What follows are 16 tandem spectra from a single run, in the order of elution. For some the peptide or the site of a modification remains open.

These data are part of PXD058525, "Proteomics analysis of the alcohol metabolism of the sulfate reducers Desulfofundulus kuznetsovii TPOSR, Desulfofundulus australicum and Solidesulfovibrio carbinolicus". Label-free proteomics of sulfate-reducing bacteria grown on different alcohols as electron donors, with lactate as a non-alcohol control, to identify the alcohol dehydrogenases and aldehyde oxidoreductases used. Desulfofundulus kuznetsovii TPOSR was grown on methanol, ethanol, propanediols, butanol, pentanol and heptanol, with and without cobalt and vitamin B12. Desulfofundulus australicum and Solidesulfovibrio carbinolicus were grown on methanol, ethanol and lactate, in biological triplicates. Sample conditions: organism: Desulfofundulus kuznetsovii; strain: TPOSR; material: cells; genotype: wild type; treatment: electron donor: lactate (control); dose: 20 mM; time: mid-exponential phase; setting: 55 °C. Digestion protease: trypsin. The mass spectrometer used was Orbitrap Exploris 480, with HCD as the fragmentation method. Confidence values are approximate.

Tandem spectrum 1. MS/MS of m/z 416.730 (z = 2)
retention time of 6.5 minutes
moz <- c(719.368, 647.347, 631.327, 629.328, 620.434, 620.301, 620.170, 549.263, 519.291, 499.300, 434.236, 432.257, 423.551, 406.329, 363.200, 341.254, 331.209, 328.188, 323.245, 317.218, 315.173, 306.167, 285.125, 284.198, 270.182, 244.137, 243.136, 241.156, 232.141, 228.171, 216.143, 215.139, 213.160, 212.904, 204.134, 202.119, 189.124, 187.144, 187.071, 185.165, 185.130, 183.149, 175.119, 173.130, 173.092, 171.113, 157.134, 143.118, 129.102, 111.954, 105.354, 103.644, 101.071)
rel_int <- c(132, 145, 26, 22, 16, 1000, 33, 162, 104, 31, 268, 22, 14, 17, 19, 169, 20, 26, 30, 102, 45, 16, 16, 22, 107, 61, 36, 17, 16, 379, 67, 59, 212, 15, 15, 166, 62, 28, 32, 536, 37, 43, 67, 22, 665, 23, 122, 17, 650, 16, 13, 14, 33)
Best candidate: LVADASTR (95%)
What each peak is:
  143.118 int(VA-CO)
  171.113 int(VA)
  175.119 y1
  185.165 a2
  187.071 int(AD)
  213.160 b2
  284.198 b3
  363.200 y3
  434.236 y4
  549.263 y5
  620.301 y6
  719.368 y7

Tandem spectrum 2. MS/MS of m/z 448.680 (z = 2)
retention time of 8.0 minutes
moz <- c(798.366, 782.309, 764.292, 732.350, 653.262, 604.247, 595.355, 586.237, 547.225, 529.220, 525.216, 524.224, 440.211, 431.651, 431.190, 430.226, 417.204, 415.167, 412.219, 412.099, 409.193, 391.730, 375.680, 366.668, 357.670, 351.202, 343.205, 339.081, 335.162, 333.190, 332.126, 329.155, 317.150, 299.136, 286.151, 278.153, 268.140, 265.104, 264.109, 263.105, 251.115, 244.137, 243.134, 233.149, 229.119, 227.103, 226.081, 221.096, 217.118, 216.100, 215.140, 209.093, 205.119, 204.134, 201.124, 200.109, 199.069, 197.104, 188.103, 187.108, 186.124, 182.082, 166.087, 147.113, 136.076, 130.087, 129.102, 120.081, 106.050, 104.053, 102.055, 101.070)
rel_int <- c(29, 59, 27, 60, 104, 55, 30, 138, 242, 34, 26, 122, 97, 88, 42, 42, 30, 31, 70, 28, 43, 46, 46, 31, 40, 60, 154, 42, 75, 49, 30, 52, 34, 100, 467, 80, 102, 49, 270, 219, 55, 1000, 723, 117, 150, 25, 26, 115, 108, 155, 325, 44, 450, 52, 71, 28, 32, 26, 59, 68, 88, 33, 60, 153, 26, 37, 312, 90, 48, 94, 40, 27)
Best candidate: NEEDMMK (90%)
What each peak is:
  102.055 immonium E
  104.053 immonium M
  129.102 y1-H2O
  130.087 y1-NH3
  147.113 y1
  216.100 a2
  226.081 b2-H2O
  278.153 y2
  409.193 y3
  524.224 y4
  653.262 y5
  764.292 y6-H2O
  782.309 y6

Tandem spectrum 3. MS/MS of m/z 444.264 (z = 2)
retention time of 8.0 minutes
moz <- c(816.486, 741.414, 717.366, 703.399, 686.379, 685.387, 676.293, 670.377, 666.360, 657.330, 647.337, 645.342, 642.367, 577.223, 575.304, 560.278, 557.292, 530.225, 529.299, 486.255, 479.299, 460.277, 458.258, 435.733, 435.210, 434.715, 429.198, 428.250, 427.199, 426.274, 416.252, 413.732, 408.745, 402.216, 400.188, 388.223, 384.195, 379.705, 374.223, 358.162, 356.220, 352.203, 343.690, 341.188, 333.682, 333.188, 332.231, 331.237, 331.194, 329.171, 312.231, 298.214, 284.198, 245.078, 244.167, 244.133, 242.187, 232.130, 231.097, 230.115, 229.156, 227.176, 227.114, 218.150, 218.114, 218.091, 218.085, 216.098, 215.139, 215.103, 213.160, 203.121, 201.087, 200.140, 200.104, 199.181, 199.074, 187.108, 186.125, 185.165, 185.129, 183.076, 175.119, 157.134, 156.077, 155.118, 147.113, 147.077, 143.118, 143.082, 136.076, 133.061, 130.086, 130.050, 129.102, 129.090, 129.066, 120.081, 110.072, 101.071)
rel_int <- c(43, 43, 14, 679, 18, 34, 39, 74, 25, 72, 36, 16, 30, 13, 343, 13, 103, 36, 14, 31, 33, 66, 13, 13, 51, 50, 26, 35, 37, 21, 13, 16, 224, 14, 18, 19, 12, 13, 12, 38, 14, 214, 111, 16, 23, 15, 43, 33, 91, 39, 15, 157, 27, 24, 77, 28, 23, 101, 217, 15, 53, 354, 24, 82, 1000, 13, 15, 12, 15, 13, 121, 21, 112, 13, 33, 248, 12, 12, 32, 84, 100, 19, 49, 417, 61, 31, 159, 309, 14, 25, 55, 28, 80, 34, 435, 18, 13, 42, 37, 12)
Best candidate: ALKDELAK (98%)
What each peak is:
  129.102 y1-H2O
  130.086 y1-NH3
  147.113 y1
  157.134 a2
  185.129 b2
  200.140 y2-H2O
  218.150 y2
  331.237 y3
  343.690 y6-NH3++
  352.203 y6++
  358.162 int(DEL)
  408.745 y7++
  428.250 b4
  429.198 int(DELA)
  460.277 y4
  486.255 int(LKDE)
  529.299 a5
  557.292 b5
  575.304 y5
  670.377 b6
  685.387 y6-H2O
  686.379 y6-NH3
  703.399 y6
  741.414 b7
  816.486 y7

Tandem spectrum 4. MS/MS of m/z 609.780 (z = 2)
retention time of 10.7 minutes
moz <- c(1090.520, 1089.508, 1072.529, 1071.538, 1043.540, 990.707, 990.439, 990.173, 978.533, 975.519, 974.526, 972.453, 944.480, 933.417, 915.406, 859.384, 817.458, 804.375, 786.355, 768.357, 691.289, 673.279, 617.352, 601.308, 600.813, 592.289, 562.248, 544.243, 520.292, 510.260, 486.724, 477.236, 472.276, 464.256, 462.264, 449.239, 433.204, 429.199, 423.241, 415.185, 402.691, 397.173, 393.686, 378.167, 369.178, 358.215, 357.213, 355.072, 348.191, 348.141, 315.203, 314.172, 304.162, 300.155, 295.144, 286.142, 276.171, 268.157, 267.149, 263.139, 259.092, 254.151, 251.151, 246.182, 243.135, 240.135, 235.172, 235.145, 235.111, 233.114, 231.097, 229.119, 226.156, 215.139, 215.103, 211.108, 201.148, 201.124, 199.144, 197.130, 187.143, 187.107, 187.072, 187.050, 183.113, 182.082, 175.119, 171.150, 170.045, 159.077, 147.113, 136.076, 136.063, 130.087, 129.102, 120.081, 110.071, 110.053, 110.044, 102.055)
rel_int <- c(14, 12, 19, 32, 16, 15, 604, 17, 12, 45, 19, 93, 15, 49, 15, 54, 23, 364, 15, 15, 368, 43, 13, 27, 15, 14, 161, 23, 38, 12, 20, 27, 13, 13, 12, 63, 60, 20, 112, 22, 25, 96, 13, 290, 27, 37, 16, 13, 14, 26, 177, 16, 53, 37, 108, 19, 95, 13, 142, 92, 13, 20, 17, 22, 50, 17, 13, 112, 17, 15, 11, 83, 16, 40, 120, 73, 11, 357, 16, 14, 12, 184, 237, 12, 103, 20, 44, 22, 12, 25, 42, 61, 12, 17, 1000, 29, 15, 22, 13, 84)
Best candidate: EVGELEEEER (99%)
What each peak is:
  102.055 a1
  175.119 y1
  201.124 a2
  211.108 b2-H2O
  229.119 b2
  286.142 b3
  300.155 int(GEL)
  304.162 y2
  393.686 y6-H2O++
  397.173 b4-H2O
  402.691 y6++
  415.185 b4
  429.199 int(GELE)
  433.204 y3
  510.260 b5-H2O
  544.243 y4-H2O
  562.248 y4
  673.279 y5-H2O
  691.289 y5
  786.355 b7
  804.375 y6
  933.417 y7
  990.439 y8
  1089.508 y9
  1090.520 y9 13C

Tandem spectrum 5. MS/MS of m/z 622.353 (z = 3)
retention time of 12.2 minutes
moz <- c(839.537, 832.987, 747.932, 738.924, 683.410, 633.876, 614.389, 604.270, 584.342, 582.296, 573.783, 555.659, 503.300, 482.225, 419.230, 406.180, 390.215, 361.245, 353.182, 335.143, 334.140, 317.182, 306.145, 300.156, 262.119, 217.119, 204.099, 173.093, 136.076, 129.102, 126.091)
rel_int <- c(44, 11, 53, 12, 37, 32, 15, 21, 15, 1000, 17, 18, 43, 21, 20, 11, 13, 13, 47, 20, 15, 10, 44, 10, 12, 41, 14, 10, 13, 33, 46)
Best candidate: EAK[+42.0106]EVVDNVPKPIKEK (85%)
What each peak is:
  126.091 immonium K(ac)-NH3
  129.102 y1-H2O
  173.093 a2
  300.156 b5++
  353.182 b3-H2O
  482.225 b4-H2O
  555.659 y14+++
  584.342 y10++
  614.389 y5
  633.876 y11++
  683.410 y12++
  738.924 y13-H2O++
  747.932 y13++
  832.987 y14++
  839.537 y7

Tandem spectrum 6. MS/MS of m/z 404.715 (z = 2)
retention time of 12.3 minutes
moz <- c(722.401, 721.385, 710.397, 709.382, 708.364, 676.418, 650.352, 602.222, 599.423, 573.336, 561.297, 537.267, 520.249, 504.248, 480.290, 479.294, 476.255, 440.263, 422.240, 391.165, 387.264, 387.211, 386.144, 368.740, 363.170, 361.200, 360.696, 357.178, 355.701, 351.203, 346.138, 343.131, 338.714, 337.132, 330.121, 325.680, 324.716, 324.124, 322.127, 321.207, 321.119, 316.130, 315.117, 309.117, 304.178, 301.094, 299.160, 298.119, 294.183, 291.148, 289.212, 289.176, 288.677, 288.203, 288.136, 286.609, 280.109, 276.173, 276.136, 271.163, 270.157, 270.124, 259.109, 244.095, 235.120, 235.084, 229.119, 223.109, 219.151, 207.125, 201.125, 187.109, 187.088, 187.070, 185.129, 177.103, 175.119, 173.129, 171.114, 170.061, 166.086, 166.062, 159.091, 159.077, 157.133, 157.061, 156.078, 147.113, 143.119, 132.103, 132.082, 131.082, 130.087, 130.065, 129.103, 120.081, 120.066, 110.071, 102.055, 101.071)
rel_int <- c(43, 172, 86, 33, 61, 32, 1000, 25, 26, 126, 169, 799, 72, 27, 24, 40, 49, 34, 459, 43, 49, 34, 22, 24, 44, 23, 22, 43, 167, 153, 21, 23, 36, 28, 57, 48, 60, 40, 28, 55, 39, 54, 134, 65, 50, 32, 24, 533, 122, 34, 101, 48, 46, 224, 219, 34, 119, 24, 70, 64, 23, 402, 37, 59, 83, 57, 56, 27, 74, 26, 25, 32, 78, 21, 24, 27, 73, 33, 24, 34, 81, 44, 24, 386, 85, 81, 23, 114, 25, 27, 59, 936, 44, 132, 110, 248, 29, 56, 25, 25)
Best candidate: SAIDAGFK (98%)
What each peak is:
  120.081 immonium F
  129.103 y1-H2O
  130.087 y1-NH3
  131.082 a2
  147.113 y1
  157.133 int(AI-CO)
  159.077 b2
  185.129 int(AI)
  187.070 int(DA)
  201.125 int(ID-CO)
  229.119 int(ID)
  244.095 int(DAG)
  276.136 int(AGF)
  276.173 y2-H2O
  294.183 y2
  325.680 y6++
  351.203 y3
  357.178 int(IDAG)
  361.200 y7++
  391.165 int(DAGF)
  422.240 y4
  537.267 y5
  650.352 y6
  721.385 y7

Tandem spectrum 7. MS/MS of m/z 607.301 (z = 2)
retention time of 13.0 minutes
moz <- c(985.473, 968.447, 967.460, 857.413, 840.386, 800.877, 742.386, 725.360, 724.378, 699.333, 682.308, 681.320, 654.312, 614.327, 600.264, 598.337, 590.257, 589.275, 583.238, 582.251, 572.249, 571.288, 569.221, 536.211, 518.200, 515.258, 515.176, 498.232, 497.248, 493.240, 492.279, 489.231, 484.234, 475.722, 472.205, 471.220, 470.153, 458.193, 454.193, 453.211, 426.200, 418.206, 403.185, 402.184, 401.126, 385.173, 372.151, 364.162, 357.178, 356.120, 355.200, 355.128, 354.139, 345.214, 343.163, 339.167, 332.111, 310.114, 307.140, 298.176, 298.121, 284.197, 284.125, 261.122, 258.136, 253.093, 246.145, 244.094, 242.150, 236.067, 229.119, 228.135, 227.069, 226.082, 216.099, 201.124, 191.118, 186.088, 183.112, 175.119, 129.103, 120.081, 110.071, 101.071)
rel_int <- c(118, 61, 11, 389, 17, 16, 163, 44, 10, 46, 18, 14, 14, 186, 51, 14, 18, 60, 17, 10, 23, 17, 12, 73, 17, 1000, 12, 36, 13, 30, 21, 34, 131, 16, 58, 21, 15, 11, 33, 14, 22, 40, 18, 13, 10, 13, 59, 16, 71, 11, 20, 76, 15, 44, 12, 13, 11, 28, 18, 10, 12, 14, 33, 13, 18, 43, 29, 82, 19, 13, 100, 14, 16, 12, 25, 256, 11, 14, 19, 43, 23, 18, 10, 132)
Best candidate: DLQDQVPGGER (90%)
What each peak is:
  101.071 immonium Q
  175.119 y1
  201.124 a2
  216.099 int(QD-CO)
  228.135 int(QV)
  229.119 b2
  242.150 int(LQ)
  244.094 int(QD)
  258.136 y5++
  339.167 b3-H2O
  343.163 int(DQV)
  357.178 b3
  372.151 int(QDQ)
  418.206 y4
  454.193 b4-H2O
  471.220 int(QDQV)
  472.205 b4
  484.234 y9-H2O++
  493.240 y9++
  497.248 y5-H2O
  498.232 y5-NH3
  515.258 y5
  582.251 b5-H2O
  583.238 b5-NH3
  600.264 b5
  614.327 y6
  681.320 b6-H2O
  682.308 b6-NH3
  699.333 b6
  724.378 y7-H2O
  725.360 y7-NH3
  742.386 y7
  840.386 y8-NH3
  857.413 y8
  967.460 y9-H2O
  968.447 y9-NH3
  985.473 y9

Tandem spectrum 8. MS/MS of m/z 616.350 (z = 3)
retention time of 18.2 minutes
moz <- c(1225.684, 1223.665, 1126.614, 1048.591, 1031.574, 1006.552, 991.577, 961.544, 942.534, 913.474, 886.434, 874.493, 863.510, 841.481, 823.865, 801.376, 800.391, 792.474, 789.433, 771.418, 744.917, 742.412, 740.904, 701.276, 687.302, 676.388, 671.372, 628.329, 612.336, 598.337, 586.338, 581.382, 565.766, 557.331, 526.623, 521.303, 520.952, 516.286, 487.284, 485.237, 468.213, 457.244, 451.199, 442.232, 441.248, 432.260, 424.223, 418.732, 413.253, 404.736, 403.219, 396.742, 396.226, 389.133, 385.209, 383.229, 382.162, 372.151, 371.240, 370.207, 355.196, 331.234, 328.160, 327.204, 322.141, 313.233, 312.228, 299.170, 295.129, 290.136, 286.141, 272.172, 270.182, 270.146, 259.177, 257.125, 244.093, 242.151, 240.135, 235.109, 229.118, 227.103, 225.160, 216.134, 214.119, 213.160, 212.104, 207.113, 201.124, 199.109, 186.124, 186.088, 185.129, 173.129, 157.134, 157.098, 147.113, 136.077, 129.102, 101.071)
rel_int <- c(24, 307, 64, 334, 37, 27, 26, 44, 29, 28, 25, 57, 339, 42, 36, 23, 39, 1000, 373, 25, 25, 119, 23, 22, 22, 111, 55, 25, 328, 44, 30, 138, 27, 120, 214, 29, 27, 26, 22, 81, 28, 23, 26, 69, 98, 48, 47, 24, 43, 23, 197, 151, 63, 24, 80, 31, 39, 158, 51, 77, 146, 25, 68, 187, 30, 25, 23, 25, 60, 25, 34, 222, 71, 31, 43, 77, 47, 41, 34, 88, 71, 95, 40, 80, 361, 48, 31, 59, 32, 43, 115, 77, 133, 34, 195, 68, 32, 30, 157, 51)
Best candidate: VGLPEKPPSTVANPEALK (99%)
What each peak is:
  129.102 a2
  147.113 y1
  157.098 b2
  270.182 b3
  286.141 int(PST)
  331.234 y3
  355.196 int(PEK)
  385.209 int(PSTV)
  526.623 y15+++
  557.331 y5
  612.336 y12++
  671.372 y6
  676.388 y13++
  740.904 y14++
  742.412 y7
  789.433 y15++
  841.481 y8
  874.493 y17++
  942.534 y9
  1006.552 b10
  1126.614 y11
  1223.665 y12

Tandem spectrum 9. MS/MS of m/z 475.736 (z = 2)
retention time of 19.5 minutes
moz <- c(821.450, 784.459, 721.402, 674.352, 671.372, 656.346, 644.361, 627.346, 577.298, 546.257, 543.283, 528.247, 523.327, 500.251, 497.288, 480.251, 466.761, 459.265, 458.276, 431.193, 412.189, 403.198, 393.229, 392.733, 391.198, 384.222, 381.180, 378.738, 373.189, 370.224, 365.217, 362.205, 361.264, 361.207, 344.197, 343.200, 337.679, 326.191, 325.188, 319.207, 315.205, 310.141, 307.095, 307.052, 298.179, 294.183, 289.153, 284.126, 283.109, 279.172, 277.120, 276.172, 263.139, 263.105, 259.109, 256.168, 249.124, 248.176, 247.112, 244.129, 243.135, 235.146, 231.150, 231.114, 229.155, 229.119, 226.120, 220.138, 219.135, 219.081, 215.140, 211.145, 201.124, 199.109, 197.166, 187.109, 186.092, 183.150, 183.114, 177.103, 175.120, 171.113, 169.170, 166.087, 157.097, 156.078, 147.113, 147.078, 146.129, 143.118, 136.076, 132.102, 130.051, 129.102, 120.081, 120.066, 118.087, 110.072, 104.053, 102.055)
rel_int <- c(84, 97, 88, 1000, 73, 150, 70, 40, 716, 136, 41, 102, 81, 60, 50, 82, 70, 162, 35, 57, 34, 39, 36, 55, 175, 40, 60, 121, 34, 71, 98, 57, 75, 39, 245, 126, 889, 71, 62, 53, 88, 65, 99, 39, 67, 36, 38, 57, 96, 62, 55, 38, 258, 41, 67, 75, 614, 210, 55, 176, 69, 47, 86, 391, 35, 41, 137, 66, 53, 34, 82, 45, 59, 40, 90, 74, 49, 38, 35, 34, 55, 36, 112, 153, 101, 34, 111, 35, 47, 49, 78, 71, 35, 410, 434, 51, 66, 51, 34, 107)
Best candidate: EFPPDAFK (90%)
What each peak is:
  102.055 a1
  120.081 immonium F
  129.102 y1-H2O
  147.113 y1
  249.124 a2
  259.109 b2-H2O
  276.172 y2-H2O
  277.120 b2
  284.126 int(PDA)
  289.153 y5++
  294.183 y2
  310.141 int(PPD)
  337.679 y6++
  365.217 y3
  381.180 int(PPDA)
  431.193 int(PDAF)
  480.251 y4
  528.247 int(PPDAF)
  577.298 y5
  656.346 y6-H2O
  674.352 y6

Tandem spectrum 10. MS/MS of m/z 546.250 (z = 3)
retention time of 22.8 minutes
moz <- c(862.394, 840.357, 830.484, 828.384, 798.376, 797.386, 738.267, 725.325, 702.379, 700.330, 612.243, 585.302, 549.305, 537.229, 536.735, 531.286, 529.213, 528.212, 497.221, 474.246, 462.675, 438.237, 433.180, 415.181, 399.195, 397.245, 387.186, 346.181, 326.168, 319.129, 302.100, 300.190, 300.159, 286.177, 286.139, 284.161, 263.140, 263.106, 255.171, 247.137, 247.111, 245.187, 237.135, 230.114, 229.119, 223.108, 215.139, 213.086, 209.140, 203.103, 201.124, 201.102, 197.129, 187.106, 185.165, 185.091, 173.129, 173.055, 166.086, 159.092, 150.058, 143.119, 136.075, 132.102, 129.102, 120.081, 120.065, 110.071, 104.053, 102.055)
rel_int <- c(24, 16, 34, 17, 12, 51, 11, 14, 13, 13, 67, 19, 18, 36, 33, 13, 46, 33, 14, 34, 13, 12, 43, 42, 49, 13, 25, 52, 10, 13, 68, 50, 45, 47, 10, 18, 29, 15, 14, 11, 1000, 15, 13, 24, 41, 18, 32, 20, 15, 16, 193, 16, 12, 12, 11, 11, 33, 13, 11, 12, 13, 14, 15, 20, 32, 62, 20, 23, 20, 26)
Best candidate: HVMEDLDPDFYQK (90%)
What each peak is:
  102.055 immonium E
  104.053 immonium M
  110.071 immonium H
  120.081 immonium F
  129.102 y1-H2O
  136.075 immonium Y
  209.140 a2
  237.135 b2
  399.195 y6++
  438.237 y3
  497.221 b4
  585.302 y4
  612.243 b5
  700.330 y5
  725.325 b6
  797.386 y6
  840.357 b7

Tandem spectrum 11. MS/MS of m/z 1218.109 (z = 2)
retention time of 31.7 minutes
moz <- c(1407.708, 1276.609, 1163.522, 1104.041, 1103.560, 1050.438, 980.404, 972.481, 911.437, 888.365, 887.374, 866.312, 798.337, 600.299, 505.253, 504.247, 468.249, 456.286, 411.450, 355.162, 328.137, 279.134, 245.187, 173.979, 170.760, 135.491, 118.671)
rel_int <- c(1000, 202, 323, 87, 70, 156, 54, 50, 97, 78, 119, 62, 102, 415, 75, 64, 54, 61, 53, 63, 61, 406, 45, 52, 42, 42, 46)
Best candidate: none found

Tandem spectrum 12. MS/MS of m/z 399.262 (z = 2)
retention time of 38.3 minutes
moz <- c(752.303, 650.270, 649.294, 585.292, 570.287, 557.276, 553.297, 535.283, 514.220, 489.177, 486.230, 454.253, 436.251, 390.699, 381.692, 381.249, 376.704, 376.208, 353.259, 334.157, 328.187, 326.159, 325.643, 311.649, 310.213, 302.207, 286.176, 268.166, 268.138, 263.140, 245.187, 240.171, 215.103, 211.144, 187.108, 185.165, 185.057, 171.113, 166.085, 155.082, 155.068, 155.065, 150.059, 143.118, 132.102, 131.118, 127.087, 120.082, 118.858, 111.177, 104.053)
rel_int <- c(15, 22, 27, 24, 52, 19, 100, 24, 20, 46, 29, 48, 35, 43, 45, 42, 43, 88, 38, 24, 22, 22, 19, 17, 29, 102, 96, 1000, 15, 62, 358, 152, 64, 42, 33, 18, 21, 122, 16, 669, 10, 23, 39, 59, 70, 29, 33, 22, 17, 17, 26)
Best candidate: unknown

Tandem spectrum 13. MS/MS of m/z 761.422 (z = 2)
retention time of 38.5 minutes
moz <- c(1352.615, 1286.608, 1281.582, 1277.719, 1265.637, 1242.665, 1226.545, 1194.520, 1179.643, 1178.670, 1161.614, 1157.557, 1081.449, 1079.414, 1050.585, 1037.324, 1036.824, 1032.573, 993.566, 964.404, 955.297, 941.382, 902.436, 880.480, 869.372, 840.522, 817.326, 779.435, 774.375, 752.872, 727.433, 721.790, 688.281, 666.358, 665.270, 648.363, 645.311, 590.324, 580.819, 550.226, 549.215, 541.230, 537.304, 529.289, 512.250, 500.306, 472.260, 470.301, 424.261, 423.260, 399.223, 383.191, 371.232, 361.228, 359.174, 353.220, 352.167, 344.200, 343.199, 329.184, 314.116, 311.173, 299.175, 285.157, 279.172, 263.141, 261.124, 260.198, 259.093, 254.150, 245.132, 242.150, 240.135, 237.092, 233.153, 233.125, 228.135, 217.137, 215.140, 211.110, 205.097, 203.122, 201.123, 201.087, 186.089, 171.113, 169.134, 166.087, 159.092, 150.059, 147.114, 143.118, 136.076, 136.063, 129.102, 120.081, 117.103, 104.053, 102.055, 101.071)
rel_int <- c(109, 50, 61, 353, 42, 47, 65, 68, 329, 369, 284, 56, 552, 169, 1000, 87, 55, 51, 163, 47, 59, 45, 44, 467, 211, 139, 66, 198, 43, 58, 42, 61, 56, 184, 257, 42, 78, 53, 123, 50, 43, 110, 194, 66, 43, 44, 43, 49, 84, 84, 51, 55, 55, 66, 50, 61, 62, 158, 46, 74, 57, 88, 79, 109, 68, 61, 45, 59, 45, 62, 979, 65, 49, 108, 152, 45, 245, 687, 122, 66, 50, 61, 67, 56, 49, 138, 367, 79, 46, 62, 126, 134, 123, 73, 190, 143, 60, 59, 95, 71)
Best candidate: LMVQGLTLENYLK (99%)
What each peak is:
  101.071 immonium Q
  102.055 immonium E
  104.053 immonium M
  129.102 y1-H2O
  136.076 immonium Y
  143.118 int(GL-CO)
  147.114 y1
  171.113 int(GL)
  186.089 int(QG)
  215.140 int(LT)
  217.137 a2
  228.135 int(VQ)
  245.132 b2
  260.198 y2
  285.157 int(VQG)
  344.200 b3
  359.174 int(MVQ)
  423.260 y3
  472.260 b4
  512.250 b5-NH3
  529.289 b5
  537.304 y4
  580.819 y10-H2O++
  666.358 y5
  779.435 y6
  880.480 y7
  993.566 y8
  1032.573 y9-H2O
  1050.585 y9
  1161.614 y10-NH3
  1277.719 y11

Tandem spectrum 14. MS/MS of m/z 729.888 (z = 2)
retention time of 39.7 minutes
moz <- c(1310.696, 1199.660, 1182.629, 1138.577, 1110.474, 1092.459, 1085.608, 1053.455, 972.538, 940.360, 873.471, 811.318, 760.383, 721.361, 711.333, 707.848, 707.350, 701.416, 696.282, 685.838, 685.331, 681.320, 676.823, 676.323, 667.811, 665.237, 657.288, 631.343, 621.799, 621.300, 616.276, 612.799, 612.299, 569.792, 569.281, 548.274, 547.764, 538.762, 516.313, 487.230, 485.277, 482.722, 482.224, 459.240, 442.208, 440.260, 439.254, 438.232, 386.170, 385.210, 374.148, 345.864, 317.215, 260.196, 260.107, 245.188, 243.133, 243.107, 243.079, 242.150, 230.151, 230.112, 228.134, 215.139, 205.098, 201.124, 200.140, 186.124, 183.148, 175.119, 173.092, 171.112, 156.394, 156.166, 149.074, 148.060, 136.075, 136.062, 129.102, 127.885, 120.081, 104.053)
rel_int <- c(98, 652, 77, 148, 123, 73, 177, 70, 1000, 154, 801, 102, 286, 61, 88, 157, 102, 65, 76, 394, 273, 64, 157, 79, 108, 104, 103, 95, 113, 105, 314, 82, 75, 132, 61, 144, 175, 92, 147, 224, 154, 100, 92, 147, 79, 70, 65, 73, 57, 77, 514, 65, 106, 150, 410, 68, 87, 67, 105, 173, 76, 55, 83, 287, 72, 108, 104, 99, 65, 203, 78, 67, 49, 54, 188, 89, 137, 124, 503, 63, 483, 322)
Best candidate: MQNIVLEDLIDR (99%)
What each peak is:
  104.053 immonium M
  175.119 y1
  243.079 b2-NH3
  260.107 b2
  374.148 b3
  459.240 a4
  487.230 b4
  516.313 y4
  569.281 b5-NH3
  631.343 y5
  721.361 prec-NH3++
  760.383 y6
  873.471 y7
  972.538 y8
  1085.608 y9
  1182.629 y10-NH3
  1199.660 y10
  1310.696 y11-NH3

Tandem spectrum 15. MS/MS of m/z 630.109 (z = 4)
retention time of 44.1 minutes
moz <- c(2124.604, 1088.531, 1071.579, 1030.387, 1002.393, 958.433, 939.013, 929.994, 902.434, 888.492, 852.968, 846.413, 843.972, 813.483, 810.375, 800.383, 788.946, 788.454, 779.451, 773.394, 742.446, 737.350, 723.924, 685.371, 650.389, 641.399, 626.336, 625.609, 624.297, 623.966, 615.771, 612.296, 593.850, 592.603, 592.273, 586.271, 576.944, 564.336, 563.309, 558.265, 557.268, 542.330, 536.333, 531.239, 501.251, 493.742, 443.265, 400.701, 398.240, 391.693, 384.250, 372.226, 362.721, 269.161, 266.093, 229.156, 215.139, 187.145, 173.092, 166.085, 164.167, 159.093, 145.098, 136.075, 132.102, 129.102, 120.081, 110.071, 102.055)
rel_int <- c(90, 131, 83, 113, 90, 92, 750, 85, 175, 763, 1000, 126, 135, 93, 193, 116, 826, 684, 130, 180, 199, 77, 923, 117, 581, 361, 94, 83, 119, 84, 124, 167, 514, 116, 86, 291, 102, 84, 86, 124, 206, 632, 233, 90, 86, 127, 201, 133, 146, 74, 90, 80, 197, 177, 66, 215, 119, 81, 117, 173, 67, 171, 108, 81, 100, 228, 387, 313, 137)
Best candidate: SGKAVVVTAEEFIDIVREKGLTR (90%)
What each peak is:
  102.055 immonium E
  120.081 immonium F
  145.098 int(TA-CO)
  173.092 int(TA)
  187.145 int(LT-CO)
  215.139 int(LT)
  362.721 b8-H2O++
  372.226 y3-NH3
  398.240 b9-H2O++
  443.265 b5
  536.333 y9++
  542.330 b6
  593.850 y10++
  625.609 prec-H2O++++
  626.336 y16+++
  641.399 b7
  650.389 y11++
  723.924 y12++
  742.446 b8
  779.451 y13-H2O++
  788.454 y13++
  813.483 b9
  843.972 y14-H2O++
  852.968 y14++
  888.492 y15++
  929.994 y16-H2O++
  939.013 y16++
  1071.579 b11

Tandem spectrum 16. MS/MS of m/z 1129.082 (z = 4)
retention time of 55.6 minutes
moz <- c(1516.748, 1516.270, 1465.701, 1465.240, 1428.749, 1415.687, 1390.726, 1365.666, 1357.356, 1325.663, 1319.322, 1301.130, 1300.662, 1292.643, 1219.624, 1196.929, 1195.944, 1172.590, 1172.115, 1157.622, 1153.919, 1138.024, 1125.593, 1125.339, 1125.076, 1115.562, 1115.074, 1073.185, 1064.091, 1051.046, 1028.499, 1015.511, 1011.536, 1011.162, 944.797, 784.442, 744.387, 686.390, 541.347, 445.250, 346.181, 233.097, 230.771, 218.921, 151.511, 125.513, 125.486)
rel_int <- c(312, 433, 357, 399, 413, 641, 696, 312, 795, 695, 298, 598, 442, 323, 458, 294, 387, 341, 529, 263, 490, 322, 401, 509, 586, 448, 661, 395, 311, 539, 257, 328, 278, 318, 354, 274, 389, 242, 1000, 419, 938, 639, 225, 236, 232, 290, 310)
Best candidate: TMLVLDAIAKAENITVTEEEIQAEIERMAKEMQQDPAVVR (90%)
What each peak is:
  233.097 b2
  346.181 b3
  445.250 b4
  541.347 y5
  744.387 b7
  784.442 y7
  1015.511 y17++
  1051.046 y18++
  1115.074 y19++
  1157.622 b31+++
  1172.590 y10
  1195.944 y31+++
  1219.624 y32+++
  1300.662 y11
  1319.322 y35+++
  1357.356 b36+++
  1415.687 y24++
  1465.240 y25++